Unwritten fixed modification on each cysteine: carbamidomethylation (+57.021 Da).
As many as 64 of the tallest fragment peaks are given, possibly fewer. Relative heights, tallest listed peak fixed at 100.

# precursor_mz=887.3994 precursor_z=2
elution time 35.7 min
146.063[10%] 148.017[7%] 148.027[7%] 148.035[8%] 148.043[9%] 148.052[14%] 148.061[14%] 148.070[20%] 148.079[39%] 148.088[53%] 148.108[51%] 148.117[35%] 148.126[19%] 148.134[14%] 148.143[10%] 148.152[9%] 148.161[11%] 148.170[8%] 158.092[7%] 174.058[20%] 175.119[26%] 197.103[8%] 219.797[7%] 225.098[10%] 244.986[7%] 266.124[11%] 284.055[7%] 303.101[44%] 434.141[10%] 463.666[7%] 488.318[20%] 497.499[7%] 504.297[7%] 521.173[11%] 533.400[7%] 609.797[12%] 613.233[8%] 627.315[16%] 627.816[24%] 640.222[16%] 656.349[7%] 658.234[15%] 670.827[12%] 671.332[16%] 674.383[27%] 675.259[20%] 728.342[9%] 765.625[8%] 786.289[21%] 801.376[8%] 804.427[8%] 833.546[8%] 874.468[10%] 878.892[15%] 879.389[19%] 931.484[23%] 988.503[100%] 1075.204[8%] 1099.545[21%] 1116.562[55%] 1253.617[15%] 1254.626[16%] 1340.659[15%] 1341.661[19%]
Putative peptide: [Acetyl]-MEMSHQGGAEGESLLR
Est. probability: 99%
Theoretical neutral mass: 1772.7822 Da | Precursor error: +1.2 ppm | Intensity explained: 57% | Cleavages seen: 11 of 15 | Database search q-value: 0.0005 | Residues the ladder does not order: A9-E10, G11-E12, S13-L15
Matched peaks:
146.063[10%] [a1] 148.017[7%] [?] 148.027[7%] [?] 148.035[8%] [?] 148.043[9%] [?] 148.052[14%] [?] 148.061[14%] [?] 148.070[20%] [?] 148.079[39%] [?] 148.088[53%] [?] 148.108[51%] [?] 148.117[35%] [?] 148.126[19%] [?] 148.134[14%] [?] 148.143[10%] [?] 148.152[9%] [?] 148.161[11%] [?] 148.170[8%] [?] 158.092[7%] [y1-NH3] 174.058[20%] [b1] 175.119[26%] [y1] 197.103[8%] [internal SH-CO] 219.797[7%] [?] 225.098[10%] [internal SH] 244.986[7%] [?] 266.124[11%] [internal HQ] 284.055[7%] [?] 303.101[44%] [b2] 434.141[10%] [b3] 463.666[7%] [?] 488.318[20%] [y4] 497.499[7%] [?] 504.297[7%] [?] 521.173[11%] [b4] 533.400[7%] [?] 609.797[12%] [?] 613.233[8%] [?] 627.315[16%] [y12^2] 627.816[24%] [y12^2 isotope] 640.222[16%] [b5-H2O] 656.349[7%] [?] 658.234[15%] [b5] 670.827[12%] [y13^2] 671.332[16%] [y13^2 isotope] 674.383[27%] [y6] 675.259[20%] [?] 728.342[9%] [?] 765.625[8%] [?] 786.289[21%] [b6] 801.376[8%] [?] 804.427[8%] [?] 833.546[8%] [?] 874.468[10%] [y8] 878.892[15%] [prec-NH3^2] 879.389[19%] [prec-NH3^2 isotope] 931.484[23%] [y9] 988.503[100%] [y10] 1075.204[8%] [?] 1099.545[21%] [y11-NH3] 1116.562[55%] [y11] 1253.617[15%] [y12] 1254.626[16%] [y12 isotope] 1340.659[15%] [y13] 1341.661[19%] [y13 isotope]

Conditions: enzyme=trypsin. Analysis was carried out on Orbitrap Fusion.